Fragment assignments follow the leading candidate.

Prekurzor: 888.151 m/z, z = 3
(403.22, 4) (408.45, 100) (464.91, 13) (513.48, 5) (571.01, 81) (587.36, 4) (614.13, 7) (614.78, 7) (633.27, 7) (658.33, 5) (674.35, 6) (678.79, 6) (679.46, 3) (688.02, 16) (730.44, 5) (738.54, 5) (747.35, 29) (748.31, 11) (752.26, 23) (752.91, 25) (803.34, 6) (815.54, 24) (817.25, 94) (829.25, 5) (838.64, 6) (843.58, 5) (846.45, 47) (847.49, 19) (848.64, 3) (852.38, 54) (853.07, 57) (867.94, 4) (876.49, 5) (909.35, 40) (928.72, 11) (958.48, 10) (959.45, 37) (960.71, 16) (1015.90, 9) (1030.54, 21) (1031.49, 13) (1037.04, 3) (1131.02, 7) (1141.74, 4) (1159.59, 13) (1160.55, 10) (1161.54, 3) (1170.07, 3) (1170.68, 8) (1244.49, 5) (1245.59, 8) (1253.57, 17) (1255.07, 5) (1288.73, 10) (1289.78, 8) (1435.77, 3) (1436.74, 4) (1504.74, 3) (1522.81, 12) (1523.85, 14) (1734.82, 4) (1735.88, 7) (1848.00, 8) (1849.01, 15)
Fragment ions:
  403.22 y3 +VER
  633.27 y5 +TE
  747.35 y6 +N
  846.45 y7 +V
  959.45 y8 +I
  1030.54 y9 +A
  1159.59 y10 +E
  1288.73 y11 +E
  1435.77 y12 +F
  1522.81 y13 +S
  1734.82 y15 +PD
  867.94 y15^2
  1848.00 y16 +L
  587.36 b1 +(tmt)-K(tmt)
  815.54 b3 +ID
  408.45 b3^2
  928.72 b4 +L
  464.91 b4^2
  513.48 b5^2 +P
  571.01 b6^2 +D
  688.02 b8^2 +SF
  752.26 b9^2 +E
  817.25 b10^2 +E
  852.38 b11^2 +A
  909.35 b12^2 +I
  958.48 b13^2 +V
  1015.90 b14^2 +N
  1504.74 y13-18
  843.58 b11-18^2
  748.31 y6 iso1
  847.49 y7 iso1
  1031.49 y9 iso1
  1160.55 y10 iso1
  1289.78 y11 iso1
  1436.74 y12 iso1
  1523.85 y13 iso1
Best match: (tmt)-K(tmt)IDLPDSFEEAIVNTEVER
Est. probability: 99%
Modifications: a TMT 6/10/11-plex tag on the N-terminus and a TMT 6/10/11-plex tag on K1
Cleavages seen: 14 of 18
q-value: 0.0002
Neutral mass: 2661.431 Da

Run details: The sample was taken from Paratrimastix pyriformis. Differential centrifugation fractions (9 pellets plus cytosol); SP3 trypsin digestion; TMT10plex labelling; pooled and high-pH reversed-phase fractionated into 8 fractions; nanoLC on 50 cm EASY-Spray column, Orbitrap Fusion SPS-MS3. Recorded for this sample: material: cells; tmt channels: differential centrifugation subcellular fractions (LOPIT). Enzymatic digestion was performed using trypsin. The instrument in this experiment was Orbitrap Fusion; ions were fragmented by CID. Fragment masses are of low resolution, good to about 0.5 m/z.